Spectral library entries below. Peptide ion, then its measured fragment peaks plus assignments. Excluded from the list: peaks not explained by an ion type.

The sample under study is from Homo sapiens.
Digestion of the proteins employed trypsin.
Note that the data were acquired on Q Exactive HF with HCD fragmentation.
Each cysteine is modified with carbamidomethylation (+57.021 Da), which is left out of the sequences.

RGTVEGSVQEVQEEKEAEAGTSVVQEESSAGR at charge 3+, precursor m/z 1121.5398
390.206 ... 1721 <y4>
477.241 ... 2855 <y5>
522.260 ... 2356 <b10++>
606.286 ... 1386 <y6>
735.328 ... 2459 <y7>
786.413 ... 2632 <b8>
863.386 ... 3627 <y8>
884.431 ... 2677 <b16-H2O++>
893.430 ... 5761 <b16++>
914.469 ... 3893 <b9>
917.942 ... 1667 <y18++>
928.956 ... 3213 <b17++>
962.454 ... 5710 <y9>
993.466 ... 3449 <b18++>
1028.983 ... 3360 <b19++>
1043.506 ... 3431 <b10>
1115.539 ... 5289 <parent-H2O+++>
1142.570 ... 7289 <b11>
1148.556 ... 4939 <y11>
1249.618 ... 2226 <y12>
1250.620 ... 2822 <b24++>
1270.642 ... 3497 <b12>
1306.630 ... 9999 <y13>
1377.671 ... 7613 <y14>
1399.679 ... 2850 <b13>
1506.705 ... 4657 <y15>
1528.719 ... 3588 <b14>
1577.733 ... 4276 <y16>
1706.781 ... 3799 <y17>
P(correct): 0.99